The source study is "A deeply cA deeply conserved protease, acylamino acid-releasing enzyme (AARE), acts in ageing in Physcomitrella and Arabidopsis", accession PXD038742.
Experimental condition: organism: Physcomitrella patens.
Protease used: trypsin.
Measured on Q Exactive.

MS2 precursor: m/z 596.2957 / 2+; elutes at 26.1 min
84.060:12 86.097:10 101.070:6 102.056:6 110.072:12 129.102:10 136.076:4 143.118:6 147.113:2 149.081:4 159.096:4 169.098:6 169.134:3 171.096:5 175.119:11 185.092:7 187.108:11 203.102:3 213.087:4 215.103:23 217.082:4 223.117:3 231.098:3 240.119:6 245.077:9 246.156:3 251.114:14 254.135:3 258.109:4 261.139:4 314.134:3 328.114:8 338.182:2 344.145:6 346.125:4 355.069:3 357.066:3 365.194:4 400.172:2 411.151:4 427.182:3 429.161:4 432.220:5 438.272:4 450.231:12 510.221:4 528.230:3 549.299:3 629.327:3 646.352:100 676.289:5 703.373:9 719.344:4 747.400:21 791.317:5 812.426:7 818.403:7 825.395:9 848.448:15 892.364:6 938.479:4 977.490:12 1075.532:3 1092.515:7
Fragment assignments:
175.119: y1
450.231: y4
549.299: y5
646.352: y6
747.400: y7
848.448: y8
977.490: y9
1092.515: y10
215.103: b2
344.145: b3
432.220: y4-H2O
629.327: y6-NH3
365.194: y7-H2O^2
427.182: b4-H2O
528.230: b5-H2O
187.108: a2
185.092: int. TT-H2O
203.102: int. TT
213.087: int. ET-H2O
217.082: int. DE-CO
231.098: int. ET
245.077: int. DE
328.114: int. DET-H2O
346.125: int. DET
102.056: imm(E)
Peptide call: VDETTPVSSTR (confidence 99%)
PTMs: none
Chemical formula: C48H82N14O21
Precursor mass error: -0.9 ppm
Matched intensity: 57%
Cleavages seen: 8 of 10
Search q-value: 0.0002
From protein: Agenet domain-containing protein (LOC112273075, A0A7I4BYR5)